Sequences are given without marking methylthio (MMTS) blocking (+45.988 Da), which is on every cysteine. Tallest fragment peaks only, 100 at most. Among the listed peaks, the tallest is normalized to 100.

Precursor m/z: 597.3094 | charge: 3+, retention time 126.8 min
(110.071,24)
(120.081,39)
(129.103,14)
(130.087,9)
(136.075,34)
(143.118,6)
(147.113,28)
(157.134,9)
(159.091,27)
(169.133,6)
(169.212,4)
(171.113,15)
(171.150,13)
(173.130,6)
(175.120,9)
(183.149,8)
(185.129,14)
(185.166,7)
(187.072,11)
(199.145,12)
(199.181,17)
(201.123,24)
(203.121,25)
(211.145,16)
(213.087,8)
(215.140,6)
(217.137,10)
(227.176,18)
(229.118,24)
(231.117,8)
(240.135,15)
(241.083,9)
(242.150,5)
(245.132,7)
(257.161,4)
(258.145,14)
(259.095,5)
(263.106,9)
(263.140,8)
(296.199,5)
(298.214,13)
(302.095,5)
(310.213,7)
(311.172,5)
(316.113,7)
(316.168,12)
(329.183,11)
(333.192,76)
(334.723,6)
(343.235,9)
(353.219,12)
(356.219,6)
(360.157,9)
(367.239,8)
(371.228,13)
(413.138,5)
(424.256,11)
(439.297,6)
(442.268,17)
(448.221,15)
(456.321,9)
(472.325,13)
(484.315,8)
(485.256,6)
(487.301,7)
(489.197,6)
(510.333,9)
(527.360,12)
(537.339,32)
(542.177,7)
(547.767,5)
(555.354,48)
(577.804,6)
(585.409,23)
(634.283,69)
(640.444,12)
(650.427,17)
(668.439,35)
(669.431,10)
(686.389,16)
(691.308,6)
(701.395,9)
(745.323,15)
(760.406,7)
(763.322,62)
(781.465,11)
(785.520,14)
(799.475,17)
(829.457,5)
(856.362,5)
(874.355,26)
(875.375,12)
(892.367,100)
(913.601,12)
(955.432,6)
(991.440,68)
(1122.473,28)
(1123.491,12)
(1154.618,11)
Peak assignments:
* 147.113 = y1
* 333.192 = y2
* 448.221 = y3
* 634.283 = y5
* 763.322 = y6
* 892.367 = y7
* 991.440 = y8
* 1122.473 = y9
* 171.113 = b2
* 258.145 = b3
* 371.228 = b4
* 484.315 = b5
* 555.354 = b6
* 668.439 = b7
* 799.475 = b8
* 129.103 = y1-H2O
* 130.087 = y1-NH3
* 316.168 = y2-NH3
* 745.323 = y6-H2O
* 874.355 = y7-H2O
* 240.135 = b3-H2O
* 353.219 = b4-H2O
* 537.339 = b6-H2O
* 650.427 = b7-H2O
* 781.465 = b8-H2O
* 143.118 = a2
* 343.235 = a4
* 456.321 = a5
* 527.360 = a6
* 640.444 = a7
* 157.134 = internal-IA-CO
* 173.130 = internal-SL-CO
* 185.129 = internal-IA
* 187.072 = internal-EG
* 199.181 = internal-LI-CO
* 201.123 = internal-SL
* 203.121 = internal-MV-CO
* 217.137 = internal-LM-CO
* 227.176 = internal-LI
* 229.118 = internal-VE
* 231.117 = internal-MV
* 241.083 = internal-EE-H2O
* 245.132 = internal-LM
* 259.095 = internal-EE
* 298.214 = internal-LIA
* 316.113 = internal-EEG
* 360.157 = internal-MVE
* 159.091 = W immonium
Likeliest peptide: LGSLIALMVEEGEDWK (confidence 0.99)
Mods: none
Formula: C80H128N18O26S
Monoisotopic mass: 1788.8968 Da
Matched intensity: 67%
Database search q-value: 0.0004
Order not shown by the fragments: L1-G2, G12-E13

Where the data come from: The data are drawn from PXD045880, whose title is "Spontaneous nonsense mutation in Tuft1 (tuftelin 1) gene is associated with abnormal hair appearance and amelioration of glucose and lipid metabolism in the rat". This sample is of Rattus norvegicus origin. Conditions of this sample: strain: BXH6 recombinant inbred; material: liver; genotype: Tuft1 nonsense mutant. Digested with trypsin. Acquisition: HCD on Orbitrap Exploris 480.